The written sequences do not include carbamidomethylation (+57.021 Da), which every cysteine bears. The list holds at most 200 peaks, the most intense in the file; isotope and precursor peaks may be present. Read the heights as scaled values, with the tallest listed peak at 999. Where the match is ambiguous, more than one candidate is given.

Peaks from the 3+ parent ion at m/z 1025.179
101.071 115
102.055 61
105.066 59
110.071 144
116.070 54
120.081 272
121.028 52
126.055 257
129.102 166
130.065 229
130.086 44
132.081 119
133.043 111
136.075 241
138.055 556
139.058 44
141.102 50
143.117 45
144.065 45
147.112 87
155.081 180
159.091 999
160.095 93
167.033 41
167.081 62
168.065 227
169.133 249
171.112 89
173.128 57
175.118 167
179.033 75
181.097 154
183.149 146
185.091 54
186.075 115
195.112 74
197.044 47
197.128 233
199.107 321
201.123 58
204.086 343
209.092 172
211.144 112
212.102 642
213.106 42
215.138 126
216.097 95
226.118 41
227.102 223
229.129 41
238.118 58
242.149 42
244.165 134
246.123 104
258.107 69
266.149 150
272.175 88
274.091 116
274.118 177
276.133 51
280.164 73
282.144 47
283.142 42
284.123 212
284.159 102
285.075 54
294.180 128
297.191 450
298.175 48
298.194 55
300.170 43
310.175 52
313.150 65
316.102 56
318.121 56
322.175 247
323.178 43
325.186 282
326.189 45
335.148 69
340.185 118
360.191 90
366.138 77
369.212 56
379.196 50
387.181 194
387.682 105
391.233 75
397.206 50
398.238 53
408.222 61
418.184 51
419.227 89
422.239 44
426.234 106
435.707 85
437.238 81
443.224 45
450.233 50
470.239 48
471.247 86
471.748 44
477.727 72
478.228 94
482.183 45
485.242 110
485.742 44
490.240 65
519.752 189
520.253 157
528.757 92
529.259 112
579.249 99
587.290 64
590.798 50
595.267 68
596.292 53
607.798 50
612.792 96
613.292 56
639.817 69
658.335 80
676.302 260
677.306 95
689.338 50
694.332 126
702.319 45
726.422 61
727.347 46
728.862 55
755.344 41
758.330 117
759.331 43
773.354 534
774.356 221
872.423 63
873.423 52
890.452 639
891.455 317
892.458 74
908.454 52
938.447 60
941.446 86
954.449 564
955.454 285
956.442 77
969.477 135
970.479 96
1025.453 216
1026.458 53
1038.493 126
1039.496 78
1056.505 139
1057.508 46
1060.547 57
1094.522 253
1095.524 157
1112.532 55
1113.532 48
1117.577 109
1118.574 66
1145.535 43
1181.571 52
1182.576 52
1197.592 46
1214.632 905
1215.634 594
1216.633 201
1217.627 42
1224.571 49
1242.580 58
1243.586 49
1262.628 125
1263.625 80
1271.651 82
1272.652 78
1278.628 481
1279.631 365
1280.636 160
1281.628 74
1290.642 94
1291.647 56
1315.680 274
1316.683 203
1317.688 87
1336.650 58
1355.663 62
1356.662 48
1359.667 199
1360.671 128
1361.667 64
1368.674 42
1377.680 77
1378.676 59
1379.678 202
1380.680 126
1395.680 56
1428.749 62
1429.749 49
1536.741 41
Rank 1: EPLPPPSAHADPVSWITPGGLPVYIM[+15.9949]CR 90%
Mods: oxidation on M26
Elemental formula: C140H213N35O39S2
Intensity explained: 50%
Backbone bonds with an ion: 14 of 27
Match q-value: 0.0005
Taxon: Rattus norvegicus
Residues the ladder does not order: E1-P2, P5-D11, P12-S14, W15-I16, G19-L21, P22-V23
Labelled peaks:
175.118	y1
335.148	y2
482.183	y3
595.267	y4
758.330	y5
954.449	y7
477.727	y7++
1181.571	y10
1278.628	y11
639.817	y11++
1379.678	y12
227.102	b2
340.185	b3
437.238	b4
1112.532	b11
1395.680	b14
1060.547	b21++
318.121	y2-NH3
418.184	y3-CH4SO
694.332	y5-CH4SO
890.452	y7-CH4SO
1117.577	y10-CH4SO
1214.632	y11-CH4SO
1315.680	y12-CH4SO
209.092	b2-H2O
322.175	b3-H2O
419.227	b4-H2O
908.454	b9-H2O
1094.522	b11-H2O
596.292	b12-H2O++
1290.642	b13-H2O
1377.680	b14-H2O
689.338	b14-H2O++
102.055	a1
199.107	a2
212.102	internal PGG
266.149	internal PVS-H2O
282.144	internal PPS
284.123	internal ADP
284.159	internal PVS
313.150	internal TPGG
325.186	internal PGGL
360.191	internal PVY
369.212	internal ITPG
379.196	internal PPPS
422.239	internal PGGLP
450.233	internal PPPSA
470.239	internal PVSW
490.240	internal PPSAH
579.249	internal PSAHAD
587.290	internal PPPSAH
110.071	imm H
133.043	imm C(cam)
136.075	imm Y
159.091	imm W
160.095	imm W isotope
213.106	internal PGG isotope
323.178	b3-H2O isotope
326.189	internal PGGL isotope
759.331	y5 isotope
891.455	y7-CH4SO isotope
892.458	y7-CH4SO 2nd isotope
955.454	y7 isotope
1095.524	b11-H2O isotope
1113.532	b11 isotope
1118.574	y10-CH4SO isotope
1182.576	y10 isotope
1215.634	y11-CH4SO isotope
1216.633	y11-CH4SO 2nd isotope
1217.627	y11-CH4SO 3rd isotope
1279.631	y11 isotope
1280.636	y11 2nd isotope
1281.628	y11 3rd isotope
1291.647	b13-H2O isotope
1316.683	y12-CH4SO isotope
1317.688	y12-CH4SO 2nd isotope
1378.676	b14-H2O isotope
1380.680	y12 isotope

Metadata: The material is from Rattus norvegicus. Recorded for this sample: method: nanoLC-MS/MS, data-dependent acquisition, label-free. Digestion of the proteins employed trypsin.